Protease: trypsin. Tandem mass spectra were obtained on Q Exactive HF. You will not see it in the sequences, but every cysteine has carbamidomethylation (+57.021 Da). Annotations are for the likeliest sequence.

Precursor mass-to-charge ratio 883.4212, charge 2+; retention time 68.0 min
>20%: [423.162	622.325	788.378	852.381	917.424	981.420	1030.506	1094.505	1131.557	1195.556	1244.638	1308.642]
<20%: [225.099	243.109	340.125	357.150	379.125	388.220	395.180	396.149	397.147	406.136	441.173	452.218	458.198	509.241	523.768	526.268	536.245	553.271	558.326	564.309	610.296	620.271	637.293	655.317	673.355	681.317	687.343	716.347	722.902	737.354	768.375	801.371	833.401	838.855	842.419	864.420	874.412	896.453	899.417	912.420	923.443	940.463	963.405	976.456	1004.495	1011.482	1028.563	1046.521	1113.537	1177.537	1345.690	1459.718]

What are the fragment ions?
1131.557 → y11-CH4SO
1195.556 → y11
981.420 → y9
1030.506 → y10-CH4SO
1094.505 → y10
917.424 → y9-CH4SO
1244.638 → y12-CH4SO
622.325 → y6
1308.642 → y12
852.381 → y8
788.378 → y8-CH4SO
452.218 → y4
441.173 → b4-NH3
558.326 → y6-CH4SO
1345.690 → y13-CH4SO
737.354 → y7
673.355 → y7-CH4SO
1177.537 → y11-H2O
388.220 → y4-CH4SO
874.412 → prec-H2O++
963.405 → y9-H2O
553.271 → b5-H2O
340.125 → b3-NH3
458.198 → b4
1011.482 → b9-H2O
357.150 → b3
896.453 → b8-H2O
243.109 → b2
225.099 → b2-H2O

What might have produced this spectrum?
QNNTLTIEDDGIGM[Oxidation]TK
Chance of being right: 0.99

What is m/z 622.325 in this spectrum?
At m/z 622.325: y6, corresponding to the last 6 residues (GIGMTK), charge 1+.

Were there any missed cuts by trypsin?
No missed cleavages.

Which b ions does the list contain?
b2, b3 and b4.

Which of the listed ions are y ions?
y4, y6, y7, y8, y9, y10, y11 and y12.